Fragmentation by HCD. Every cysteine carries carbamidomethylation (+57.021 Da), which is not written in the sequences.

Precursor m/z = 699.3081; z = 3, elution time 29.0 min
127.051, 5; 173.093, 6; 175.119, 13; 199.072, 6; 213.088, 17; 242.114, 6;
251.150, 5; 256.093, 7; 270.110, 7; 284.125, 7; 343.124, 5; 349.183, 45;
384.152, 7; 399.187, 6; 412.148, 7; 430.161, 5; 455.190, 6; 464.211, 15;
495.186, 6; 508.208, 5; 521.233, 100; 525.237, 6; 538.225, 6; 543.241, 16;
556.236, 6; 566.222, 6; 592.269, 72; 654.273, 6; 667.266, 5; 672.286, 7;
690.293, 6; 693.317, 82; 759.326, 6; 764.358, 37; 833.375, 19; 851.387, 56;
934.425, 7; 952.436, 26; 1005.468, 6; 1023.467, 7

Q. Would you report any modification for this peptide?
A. No.

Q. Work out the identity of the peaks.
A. {"y5": 521.233, "y7": 693.317, "y6": 592.269, "y9": 851.387, "y3": 349.183, "y8": 764.358, "y10": 952.436, "y9-H2O": 833.375, "internal PD": 213.088, "b6-H2O": 543.241, "y4": 464.211, "y1": 175.119, "internal PDA": 284.125, "internal GPD": 270.110, "y10-H2O": 934.425, "b7-H2O": 672.286, "b3-H2O": 256.093, "y11": 1023.467, "y11-H2O": 1005.468, "b7": 690.293, "y17-H2O++": 759.326, "internal AT": 173.093, "b5-H2O": 430.161, "b4-H2O": 343.124, "b2-H2O": 127.051}

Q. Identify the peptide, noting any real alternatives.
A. GSESSIEGGGPDATSATAGDSSR (99%)

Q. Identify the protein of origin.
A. Protein FAM43A (FAM43A, Q8N2R8), residues 388 to 410.

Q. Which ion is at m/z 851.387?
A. At m/z 851.387 the ion is y9, which denotes the last 9 residues (SATAGDSSR), charge 1+.

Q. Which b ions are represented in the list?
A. b7.

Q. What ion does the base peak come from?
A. The peak at m/z 521.233 belongs to y5, i.e. the last 5 residues (GDSSR), charge 1+.